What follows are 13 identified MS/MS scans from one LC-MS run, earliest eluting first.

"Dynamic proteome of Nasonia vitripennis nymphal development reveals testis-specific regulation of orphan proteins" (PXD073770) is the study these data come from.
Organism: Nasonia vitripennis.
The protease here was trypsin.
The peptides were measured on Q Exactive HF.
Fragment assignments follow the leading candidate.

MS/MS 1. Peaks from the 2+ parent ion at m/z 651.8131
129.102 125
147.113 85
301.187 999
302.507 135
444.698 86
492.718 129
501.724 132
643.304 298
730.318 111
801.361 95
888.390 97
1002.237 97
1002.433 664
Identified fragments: y1-H2O+ (129.102), y1+ (147.113), y3+ (301.187), b8++ (444.698), b9-H2O++ (492.718), b9++ (501.724), p-NH3++ (643.304), b6+ (730.318), b7+ (801.361), b8+ (888.390), b9+ (1002.433)
Top hit: GRYSHEASNPGK
Probability: 90%
Chemical formula: C54H83N19O19 | Calculated monoisotopic mass: 1301.6113 Da | Explained intensity: 92% | Protein: Large ribosomal subunit protein uL22 (100118206, A0A7M7HJN3) | Taxon: Nasonia vitripennis | Stretches of unproven order: G1-E6, P10-G11

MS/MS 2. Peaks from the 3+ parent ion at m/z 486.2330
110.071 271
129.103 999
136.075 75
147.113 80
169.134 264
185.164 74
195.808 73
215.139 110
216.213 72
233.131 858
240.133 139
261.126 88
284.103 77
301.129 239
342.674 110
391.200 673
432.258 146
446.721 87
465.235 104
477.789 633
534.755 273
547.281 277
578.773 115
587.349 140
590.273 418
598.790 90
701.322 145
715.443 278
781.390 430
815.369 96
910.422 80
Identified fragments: imm. H (110.071), y1-H2O+ (129.103), y1+ (147.113), a2+ (233.131), b2+ (261.126), y5++ (342.674), y6++ (391.200), y3+ (432.258), y7-H2O++ (446.721), y9++ (534.755), y4+ (547.281), y10-NH3++ (590.273), y10++ (598.790), y6+ (781.390)
Top hit: M(+15.99)IQSAEPHDERK
Probability: 99%
Chemical formula: C59H97N19O22S | Calculated monoisotopic mass: 1455.6776 Da | Explained intensity: 64% | Protein: Aspartate--tRNA ligase, cytoplasmic (100122479, A0A7M7G7E5) | Taxon: Nasonia vitripennis | Stretches of unproven order: M1-I2, S4-E6, E10-R11

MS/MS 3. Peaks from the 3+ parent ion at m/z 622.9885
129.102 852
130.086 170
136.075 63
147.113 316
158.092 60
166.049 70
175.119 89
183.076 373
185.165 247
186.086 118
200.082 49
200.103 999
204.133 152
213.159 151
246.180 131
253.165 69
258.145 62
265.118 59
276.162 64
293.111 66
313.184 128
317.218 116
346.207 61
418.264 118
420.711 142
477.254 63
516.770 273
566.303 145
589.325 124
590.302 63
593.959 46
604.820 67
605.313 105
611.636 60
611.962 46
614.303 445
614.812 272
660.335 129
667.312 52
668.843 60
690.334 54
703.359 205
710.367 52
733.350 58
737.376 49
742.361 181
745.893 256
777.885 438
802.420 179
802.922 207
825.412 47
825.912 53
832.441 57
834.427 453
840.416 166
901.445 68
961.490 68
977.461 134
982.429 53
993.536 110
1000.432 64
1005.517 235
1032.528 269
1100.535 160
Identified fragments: y1-H2O+ (129.102), y1-NH3+ (130.086), y1+ (147.113), b2-NH3+ (183.076), b2+ (200.103), y2+ (204.133), b3+ (313.184), y3+ (317.218), y4+ (418.264), y11++ (604.820), y12-NH3++ (660.335), y12++ (668.843), y13-CH4SO++ (710.367), y13-H2O++ (733.350), y13++ (742.361), y14++ (777.885), y15-H2O++ (825.412), y15-NH3++ (825.912), y15++ (834.427), y9+ (993.536)
Top hit: AQIAM(+15.99)QSQSHHTLTLGK
Probability: 99%
Chemical formula: C78H131N25O26S | Calculated monoisotopic mass: 1865.9418 Da | Explained intensity: 47% | Protein: Septin (A0A7M7Q455) | Taxon: Nasonia vitripennis | Stretches of unproven order: A1-Q2, S7-Q8, S9-L13
Probable co-eluting peptide: LRPFSNGEAGAK/2 at m/z 623.83, with y4+ (346.207), b8+ (901.445), y10+ (977.461), b11+ (1100.535)

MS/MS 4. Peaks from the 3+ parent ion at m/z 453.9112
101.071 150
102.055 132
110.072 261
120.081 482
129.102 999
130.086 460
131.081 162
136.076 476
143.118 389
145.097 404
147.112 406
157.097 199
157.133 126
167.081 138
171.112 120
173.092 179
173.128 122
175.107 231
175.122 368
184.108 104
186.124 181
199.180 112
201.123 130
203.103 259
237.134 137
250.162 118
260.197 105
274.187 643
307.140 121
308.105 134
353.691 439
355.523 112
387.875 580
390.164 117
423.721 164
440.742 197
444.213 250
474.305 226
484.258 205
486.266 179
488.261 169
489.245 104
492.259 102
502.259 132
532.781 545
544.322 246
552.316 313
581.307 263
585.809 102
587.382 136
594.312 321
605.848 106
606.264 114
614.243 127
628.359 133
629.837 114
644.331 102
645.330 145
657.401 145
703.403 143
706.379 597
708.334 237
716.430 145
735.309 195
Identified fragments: imm. E (102.055), a2+ (145.097), b2+ (173.092), y1+ (175.122), y2+ (274.187), y4+ (474.305), y10-NH3++ (585.809), y5+ (587.382), y10++ (594.312), y11++ (629.837), y6+ (716.430)
Top hit: TANNDKELTVVR
Probability: 99%
Chemical formula: C56H98N18O21 | Calculated monoisotopic mass: 1358.7154 Da | Explained intensity: 18% | Stretches of unproven order: N3-K6, T9-V10

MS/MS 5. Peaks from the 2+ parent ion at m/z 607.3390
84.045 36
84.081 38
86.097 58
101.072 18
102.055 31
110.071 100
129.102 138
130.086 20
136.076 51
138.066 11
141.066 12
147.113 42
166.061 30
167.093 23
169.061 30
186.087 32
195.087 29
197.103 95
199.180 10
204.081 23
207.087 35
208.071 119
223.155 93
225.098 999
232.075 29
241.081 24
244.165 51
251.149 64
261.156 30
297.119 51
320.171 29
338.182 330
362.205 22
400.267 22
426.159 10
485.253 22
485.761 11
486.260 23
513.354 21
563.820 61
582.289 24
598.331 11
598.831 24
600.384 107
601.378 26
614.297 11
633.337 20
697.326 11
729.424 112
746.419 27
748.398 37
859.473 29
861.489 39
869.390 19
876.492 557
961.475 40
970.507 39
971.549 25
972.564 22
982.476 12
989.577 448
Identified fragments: imm. E-H2O (84.045), imm. K-NH3 (84.081), imm. L/I (86.097), imm. E (102.055), imm. H (110.071), y1-H2O+ (129.102), y1-NH3+ (130.086), y1+ (147.113), a2+ (197.103), b2-H2O+ (207.087), internal-HI-CO (223.155), b2+ (225.098), y2+ (244.165), internal-HI (251.149), b3-H2O+ (320.171), b3+ (338.182), y3+ (400.267), b4+ (485.253), b8++ (485.761), y4+ (513.354), y9++ (563.820), p-H2O++ (598.331), p-NH3++ (598.831), y5+ (600.384), b5+ (614.297), y6+ (729.424), y7-NH3+ (859.473), y7+ (876.492), b8+ (970.507), y8+ (989.577)
Top hit: SHIFESLRPK
Probability: 99%
Chemical formula: C55H88N16O15 | Calculated monoisotopic mass: 1212.6615 Da | Explained intensity: 80% | Protein: CUB domain-containing protein (100123346, A0A7M7G9Y2) | Taxon: Nasonia vitripennis | Stretches of unproven order: none

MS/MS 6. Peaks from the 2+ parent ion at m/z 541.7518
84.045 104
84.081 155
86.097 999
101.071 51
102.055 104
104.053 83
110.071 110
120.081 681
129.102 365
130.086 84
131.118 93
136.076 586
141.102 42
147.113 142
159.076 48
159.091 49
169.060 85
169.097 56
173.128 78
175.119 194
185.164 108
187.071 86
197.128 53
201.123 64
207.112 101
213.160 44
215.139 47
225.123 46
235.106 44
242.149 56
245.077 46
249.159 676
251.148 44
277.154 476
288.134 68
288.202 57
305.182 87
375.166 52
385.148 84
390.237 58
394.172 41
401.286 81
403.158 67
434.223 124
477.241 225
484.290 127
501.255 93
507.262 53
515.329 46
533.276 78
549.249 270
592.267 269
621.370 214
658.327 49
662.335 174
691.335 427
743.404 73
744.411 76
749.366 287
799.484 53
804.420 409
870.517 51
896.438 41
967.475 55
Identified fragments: imm. E-H2O (84.045), imm. K-NH3 (84.081), imm. L/I (86.097), a1+ (102.055), imm. F (120.081), y1-H2O+ (129.102), y1-NH3+ (130.086), y1+ (147.113), a2+ (159.076), b2-H2O+ (169.060), b2+ (187.071), y3+ (305.182), b4-H2O+ (403.158), y4+ (434.223), y5+ (549.249), y6+ (662.335), y7+ (749.366), y8+ (896.438)
Top hit: EGFSLDEGTK
Probability: 99%
Chemical formula: C46H71N11O19 | Calculated monoisotopic mass: 1081.4928 Da | Explained intensity: 40% | Protein: Heat shock protein 83 (100114164, A0A7M7G1R4) | Taxon: Nasonia vitripennis | Stretches of unproven order: E1-G2, G8-T9
Probable co-eluting peptide: LYIVDTSNR/2 at m/z 540.79, with y1+ (175.119), b2+ (277.154), b3+ (390.237), y4+ (477.241), y5+ (592.267), y6+ (691.335), y7+ (804.420)

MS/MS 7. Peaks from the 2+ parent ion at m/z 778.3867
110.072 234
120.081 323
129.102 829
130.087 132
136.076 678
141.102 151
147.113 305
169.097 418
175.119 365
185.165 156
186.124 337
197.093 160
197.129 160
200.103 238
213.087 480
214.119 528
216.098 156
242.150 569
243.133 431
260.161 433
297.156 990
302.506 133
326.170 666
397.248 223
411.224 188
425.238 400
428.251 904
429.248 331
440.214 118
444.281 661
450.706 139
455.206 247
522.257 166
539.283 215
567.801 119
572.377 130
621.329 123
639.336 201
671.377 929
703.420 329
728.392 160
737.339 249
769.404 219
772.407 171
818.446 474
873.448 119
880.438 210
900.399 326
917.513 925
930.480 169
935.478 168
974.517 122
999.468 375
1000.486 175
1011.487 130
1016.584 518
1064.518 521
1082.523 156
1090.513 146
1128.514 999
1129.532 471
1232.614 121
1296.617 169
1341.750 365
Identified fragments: imm. H (110.072), imm. Y (136.076), y2-H2O+ (242.150), y2-NH3+ (243.133), y2+ (260.161), internal-PAQ (297.156), internal-VEP (326.170), y4-NH3+ (411.224), y4+ (428.251), b8++ (450.706), b4+ (455.206), y5-H2O+ (539.283), y6-NH3+ (639.336), b7+ (737.339), b8+ (900.399), b9-CH4SO+ (935.478), b9+ (999.468), b10-CH4SO+ (1064.518), b10+ (1128.514), b12-CH4SO+ (1232.614), b12+ (1296.617)
Top hit: HGM(+15.99)LPANYVEPAQI
Probability: 90%
Chemical formula: C69H106N18O21S | Calculated monoisotopic mass: 1554.7501 Da | Explained intensity: 41% | Protein: LIM and SH3 domain protein Lasp (A0A7M7LJ95) | Taxon: Nasonia vitripennis | Stretches of unproven order: H1-L4, P5-N7, P11-A12, Q13-I14
Probable co-eluting peptide: VNPDLVVDMKPSLK/2 at m/z 777.93, with y1+ (147.113), b2+ (214.119), y4+ (444.281), y5+ (572.377), y6+ (703.420), y7+ (818.446), y8+ (917.513), y9+ (1016.584), y12+ (1341.750)

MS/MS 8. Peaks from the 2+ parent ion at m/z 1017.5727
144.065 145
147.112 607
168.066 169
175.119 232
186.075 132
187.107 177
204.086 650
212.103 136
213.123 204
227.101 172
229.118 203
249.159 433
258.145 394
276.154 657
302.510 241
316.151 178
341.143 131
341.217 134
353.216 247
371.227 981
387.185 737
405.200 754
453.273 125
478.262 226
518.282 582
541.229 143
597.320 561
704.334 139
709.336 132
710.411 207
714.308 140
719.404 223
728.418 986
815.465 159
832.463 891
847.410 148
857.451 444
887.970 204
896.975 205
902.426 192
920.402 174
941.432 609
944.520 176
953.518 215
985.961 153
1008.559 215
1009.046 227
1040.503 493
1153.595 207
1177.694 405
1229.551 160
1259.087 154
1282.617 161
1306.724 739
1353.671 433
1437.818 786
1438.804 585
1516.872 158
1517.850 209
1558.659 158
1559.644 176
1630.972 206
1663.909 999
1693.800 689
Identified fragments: y1+ (147.112), internal-EP (227.101), y2-H2O+ (258.145), y2+ (276.154), b3-H2O+ (353.216), b3+ (371.227), y3-H2O+ (387.185), y3+ (405.200), internal-IIEP (453.273), y4+ (518.282), b5+ (597.320), y6-H2O+ (710.411), y12++ (719.404), y6+ (728.418), b14++ (815.465), y14++ (832.463), y7+ (857.451), y15-H2O++ (887.970), y15++ (896.975), b16++ (944.520), y16++ (953.518), p-H2O++ (1008.559), p-NH3++ (1009.046), b10+ (1177.694), b11+ (1306.724), y12+ (1437.818), b13+ (1516.872), y14+ (1663.909)
Top hit: KIEPEPEKIIEPIIEEK
Probability: 99%
Chemical formula: C93H156N20O30 | Calculated monoisotopic mass: 2033.1296 Da | Explained intensity: 60% | Stretches of unproven order: P4-E5, P6-I10, P12-I13

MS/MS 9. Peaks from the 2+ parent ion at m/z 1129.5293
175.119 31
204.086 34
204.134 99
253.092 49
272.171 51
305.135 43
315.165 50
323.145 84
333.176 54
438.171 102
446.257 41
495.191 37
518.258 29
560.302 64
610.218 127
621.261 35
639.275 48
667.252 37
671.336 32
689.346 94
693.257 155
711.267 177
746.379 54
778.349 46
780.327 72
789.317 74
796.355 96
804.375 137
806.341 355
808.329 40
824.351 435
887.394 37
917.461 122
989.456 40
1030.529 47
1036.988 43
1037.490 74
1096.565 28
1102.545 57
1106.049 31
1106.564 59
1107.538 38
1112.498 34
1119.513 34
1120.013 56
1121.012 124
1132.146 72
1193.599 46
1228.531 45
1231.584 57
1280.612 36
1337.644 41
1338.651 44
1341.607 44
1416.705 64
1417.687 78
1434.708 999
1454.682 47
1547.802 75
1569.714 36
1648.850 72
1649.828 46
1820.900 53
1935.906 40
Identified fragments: y2+ (204.134), internal-HD (253.092), b3-H2O+ (305.135), y3-H2O+ (315.165), b3+ (323.145), y3+ (333.176), b4+ (438.171), y4+ (446.257), b5+ (495.191), internal-PGSYI (518.258), y5+ (560.302), b6+ (610.218), y6-H2O+ (671.336), y6+ (689.346), b7-H2O+ (693.257), b7+ (711.267), a8+ (796.355), y7+ (804.375), b8-H2O+ (806.341), b8+ (824.351), y8+ (917.461), y9+ (1030.529), y19++ (1036.988), y19++ M+1 (1037.490), p-NH3++ (1121.012), y10+ (1193.599), b12+ (1228.531), y11+ (1280.612), y12+ (1337.644), y12+ M+1 (1338.651), b13+ (1341.607), y13-H2O+ (1416.705), y13-NH3+ (1417.687), y13+ (1434.708), b14+ (1454.682), y14+ (1547.802), b15+ (1569.714), y15+ (1648.850), y17+ (1820.900), y18+ (1935.906)
Top hit: ANHDGDTIPGSYIIDENLEGK
Probability: 99%
Chemical formula: C96H148N26O37 | Calculated monoisotopic mass: 2257.0499 Da | Explained intensity: 80% | Protein: Farnesoic acid O-methyl transferase domain-containing protein (100123099, A0A7M7G815) | Taxon: Nasonia vitripennis | Stretches of unproven order: A1-N2, G20-K21

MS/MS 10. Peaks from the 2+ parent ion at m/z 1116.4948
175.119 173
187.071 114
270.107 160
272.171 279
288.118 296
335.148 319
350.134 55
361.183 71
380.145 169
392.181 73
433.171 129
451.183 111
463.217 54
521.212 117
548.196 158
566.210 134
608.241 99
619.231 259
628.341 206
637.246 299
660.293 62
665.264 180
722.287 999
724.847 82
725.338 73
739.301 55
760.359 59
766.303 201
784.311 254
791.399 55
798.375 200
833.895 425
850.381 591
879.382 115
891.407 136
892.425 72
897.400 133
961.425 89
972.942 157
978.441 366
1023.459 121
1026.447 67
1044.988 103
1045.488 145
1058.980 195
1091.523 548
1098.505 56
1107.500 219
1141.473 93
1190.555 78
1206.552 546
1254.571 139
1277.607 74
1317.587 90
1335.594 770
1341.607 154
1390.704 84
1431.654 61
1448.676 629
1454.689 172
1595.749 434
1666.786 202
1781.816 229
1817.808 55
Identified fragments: y1+ (175.119), b2+ (187.071), b3-H2O+ (270.107), b3+ (288.118), y2+ (335.148), internal-YDA (350.134), internal-TYD (380.145), b4-H2O+ (433.171), b4+ (451.183), y4+ (521.212), b5-H2O+ (548.196), b5+ (566.210), y5+ (608.241), b6-H2O+ (619.231), b6+ (637.246), y6+ (665.264), y7+ (722.287), y13++ (724.847), b7-H2O+ (766.303), b7+ (784.311), y14++ (798.375), y15++ (833.895), y8+ (850.381), b8-H2O+ (879.382), y16++ (891.407), b8+ (897.400), y9-NH3+ (961.425), y17++ (972.942), y9+ (978.441), y18++ (1023.459), b9+ (1026.447), y19++ (1058.980), y10+ (1091.523), p-H2O++ (1107.500), b10+ (1141.473), y11+ (1206.552), y12-H2O+ (1317.587), y12+ (1335.594), y13-NH3+ (1431.654), y13+ (1448.676), y14+ (1595.749), y15+ (1666.786), y16+ (1781.816)
Top hit: DATYDAFLEDLQKGGSGEC(+57.02)R
Probability: 99%
Chemical formula: C93H142N26O36S | Calculated monoisotopic mass: 2230.9801 Da | Explained intensity: 83% | Protein: ADF-H domain-containing protein (100113672, A0A7M7LJ61) | Taxon: Nasonia vitripennis | Stretches of unproven order: G17-E18
Probable co-eluting peptide: DLYANTVLSGGTTM(+15.99)YPGIADR/2 at m/z 1116.04, with y3+ (361.183), b3+ (392.181), b4+ (463.217), y6+ (628.341), y7+ (791.399), y12+ (1254.571), y13+ (1341.607), y14+ (1454.689)

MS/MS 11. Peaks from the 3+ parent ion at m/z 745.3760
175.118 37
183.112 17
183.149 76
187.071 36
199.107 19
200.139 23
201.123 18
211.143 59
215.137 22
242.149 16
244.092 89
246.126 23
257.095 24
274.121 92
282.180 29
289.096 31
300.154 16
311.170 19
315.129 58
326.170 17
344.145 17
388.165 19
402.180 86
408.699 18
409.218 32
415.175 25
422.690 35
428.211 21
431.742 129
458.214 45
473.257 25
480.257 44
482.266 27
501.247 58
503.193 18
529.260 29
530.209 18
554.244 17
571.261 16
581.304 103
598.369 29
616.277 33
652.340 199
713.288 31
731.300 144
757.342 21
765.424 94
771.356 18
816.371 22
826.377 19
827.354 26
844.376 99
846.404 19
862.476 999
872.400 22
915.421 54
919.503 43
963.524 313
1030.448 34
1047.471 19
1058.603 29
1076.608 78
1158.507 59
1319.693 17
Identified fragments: y1+ (175.118), internal-PL-CO (183.149), internal-AD (187.071), internal-TP (199.107), internal-PL (211.143), internal-LT (215.137), internal-QL (242.149), internal-DQ (244.092), a2+ (246.126), b2+ (274.121), internal-PLA (282.180), internal-C(+57.02)Q (289.096), internal-DIA (300.154), internal-ADQ (315.129), internal-DDI (344.145), internal-C(+57.02)QV (388.165), b3+ (402.180), y3+ (409.218), internal-IADQ (428.211), y8++ (431.742), y9-H2O++ (473.257), y4+ (480.257), y9++ (482.266), b4+ (501.247), internal-C(+57.02)QVD (503.193), y5+ (581.304), b5+ (616.277), y6+ (652.340), b6-H2O+ (713.288), b6+ (731.300), y7+ (765.424), b7-H2O+ (826.377), b7-NH3+ (827.354), y8+ (862.476), b8+ (915.421), y9+ (963.524), b9+ (1030.448), y10-H2O+ (1058.603), y10+ (1076.608), b10+ (1158.507), y12+ (1319.693)
Top hit: LC(+57.02)QVDDIADQLTPLATAYAR
Probability: 99%
Chemical formula: C96H156N26O33S | Calculated monoisotopic mass: 2233.1049 Da | Explained intensity: 84% | Protein: Bifunctional purine biosynthesis protein ATIC (100116524, A0A7M7IVY6) | Taxon: Nasonia vitripennis | Stretches of unproven order: L1-C2, I7-A8, Y18-A19

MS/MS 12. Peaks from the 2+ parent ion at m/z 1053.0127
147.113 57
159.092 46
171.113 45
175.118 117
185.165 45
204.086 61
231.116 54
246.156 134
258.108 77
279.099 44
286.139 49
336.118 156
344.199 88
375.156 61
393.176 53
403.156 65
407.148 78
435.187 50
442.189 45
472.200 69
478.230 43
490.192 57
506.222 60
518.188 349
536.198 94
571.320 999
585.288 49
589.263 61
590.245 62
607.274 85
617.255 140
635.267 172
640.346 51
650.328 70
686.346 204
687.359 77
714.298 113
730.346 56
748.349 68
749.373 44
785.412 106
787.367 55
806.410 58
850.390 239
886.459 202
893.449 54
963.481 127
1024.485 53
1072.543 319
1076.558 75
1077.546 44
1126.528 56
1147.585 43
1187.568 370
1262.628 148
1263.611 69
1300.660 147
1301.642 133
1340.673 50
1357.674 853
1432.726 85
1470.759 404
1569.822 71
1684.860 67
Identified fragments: imm. W (159.092), internal-IG (171.113), y1+ (175.118), y2+ (246.156), b3+ (258.108), internal-YD (279.099), internal-GLD (286.139), internal-GYD (336.118), b4-H2O+ (403.156), internal-GYDV (435.187), b5-H2O+ (518.188), b5+ (536.198), y5+ (571.320), y10-H2O++ (585.288), a6+ (607.274), b6-H2O+ (617.255), b6+ (635.267), y6+ (686.346), b7-H2O+ (730.346), b7+ (748.349), y7+ (785.412), b8-H2O+ (787.367), y8+ (886.459), y9+ (1072.543), y10+ (1187.568), y11+ (1300.660), y12+ (1357.674), y13+ (1470.759), y14+ (1569.822), y15+ (1684.860)
Top hit: EAGYDVIGLDWTVDPVEAR
Probability: 99%
Chemical formula: C94H141N23O32 | Calculated monoisotopic mass: 2104.0113 Da | Explained intensity: 69% | Stretches of unproven order: E1-G3, P15-E17

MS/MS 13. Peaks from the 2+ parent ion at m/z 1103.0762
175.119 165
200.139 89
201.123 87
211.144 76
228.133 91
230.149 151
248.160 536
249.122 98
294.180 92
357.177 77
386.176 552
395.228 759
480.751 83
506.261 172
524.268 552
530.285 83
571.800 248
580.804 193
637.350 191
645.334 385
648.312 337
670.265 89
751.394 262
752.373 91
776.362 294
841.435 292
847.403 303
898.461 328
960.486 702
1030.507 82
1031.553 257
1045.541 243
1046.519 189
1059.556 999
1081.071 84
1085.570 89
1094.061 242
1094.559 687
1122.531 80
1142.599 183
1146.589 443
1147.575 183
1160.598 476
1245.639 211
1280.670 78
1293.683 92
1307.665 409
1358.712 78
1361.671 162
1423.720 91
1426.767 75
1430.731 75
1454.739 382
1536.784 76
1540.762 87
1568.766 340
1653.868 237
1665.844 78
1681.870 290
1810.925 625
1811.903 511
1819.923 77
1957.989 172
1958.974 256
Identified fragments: internal-VQ-CO (200.139), internal-VT (201.123), internal-VQ (228.133), y2-H2O+ (230.149), y2+ (248.160), internal-TF (249.122), internal-NIE (357.177), b3+ (386.176), y3+ (395.228), y4-H2O+ (506.261), y4+ (524.268), b9++ (530.285), b10-H2O++ (571.800), b10++ (580.804), y5+ (637.350), b11-H2O++ (645.334), b5+ (648.312), y6+ (751.394), b6+ (776.362), b14++ (841.435), b7+ (847.403), y7+ (898.461), b8+ (960.486), a9+ (1031.553), y8+ (1045.541), b9+ (1059.556), p-H2O++ (1094.061), p-NH3++ (1094.559), b10-H2O+ (1142.599), y9+ (1146.589), b10+ (1160.598), y10+ (1245.639), b11+ (1307.665), y11+ (1358.712), b12+ (1454.739), b13+ (1568.766), a14+ (1653.868), b14+ (1681.870), b15+ (1810.925), b16+ (1957.989)
Top hit: RNDYVQALVTFFNIEFTK
Probability: 99%
Chemical formula: C103H153N25O29 | Calculated monoisotopic mass: 2204.1266 Da | Explained intensity: 82% | Stretches of unproven order: R1-D3, Y4-V5, T17-K18